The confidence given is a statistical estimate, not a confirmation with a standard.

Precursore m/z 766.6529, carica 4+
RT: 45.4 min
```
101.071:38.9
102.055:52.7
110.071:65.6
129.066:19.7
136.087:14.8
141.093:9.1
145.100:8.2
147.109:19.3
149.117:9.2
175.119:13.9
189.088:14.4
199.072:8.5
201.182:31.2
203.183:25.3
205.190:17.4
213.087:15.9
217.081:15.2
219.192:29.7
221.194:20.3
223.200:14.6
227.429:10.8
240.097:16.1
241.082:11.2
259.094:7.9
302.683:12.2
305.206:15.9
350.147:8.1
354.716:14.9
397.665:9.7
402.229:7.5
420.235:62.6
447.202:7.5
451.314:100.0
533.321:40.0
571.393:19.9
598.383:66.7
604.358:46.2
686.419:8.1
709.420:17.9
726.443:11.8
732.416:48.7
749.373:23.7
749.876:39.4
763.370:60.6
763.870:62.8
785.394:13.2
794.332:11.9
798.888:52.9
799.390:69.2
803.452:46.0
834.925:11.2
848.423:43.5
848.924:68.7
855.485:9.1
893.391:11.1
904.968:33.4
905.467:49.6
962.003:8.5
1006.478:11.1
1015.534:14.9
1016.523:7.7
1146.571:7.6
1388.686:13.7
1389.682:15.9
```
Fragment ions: 451.314 [y1], 598.383 [y2], 726.443 [y3], 855.485 [y4], 420.235 [b1], 533.321 [b2], 604.358 [b3], 732.416 [b4], 803.452 [b5], 1015.534 [b7], 1146.571 [b8], 763.370 [b12^2], 798.888 [b13^2], 848.423 [b14^2], 904.968 [b15^2], 709.420 [y3-NH3], 1016.523 [y16-NH3^2], 189.088 [internal-SE-CO], 199.072 [internal-SE-H2O], 213.087 [internal-PD], 217.081 [internal-SE], 241.082 [internal-EE-H2O], 259.094 [internal-EE], 101.071 [imm Q], 102.055 [imm E], 110.071 [imm H], 763.870 [b12^2 13C], 799.390 [b13^2 13C], 848.924 [b14^2 13C], 905.467 [b15^2 13C]
Likeliest peptide: [iTRAQ8plex]-DLAQAPDMQGGHAVLIASEEQFK[iTRAQ8plex]
Match probability: 99%
Explained intensity: 69%; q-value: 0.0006; Observed mass: 3062.582 Da

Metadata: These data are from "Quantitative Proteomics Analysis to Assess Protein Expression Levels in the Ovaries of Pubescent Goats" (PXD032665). Sample organism: Capra hircus. Protein digestion was performed with trypsin. Mass spectrometer used: Q Exactive HF.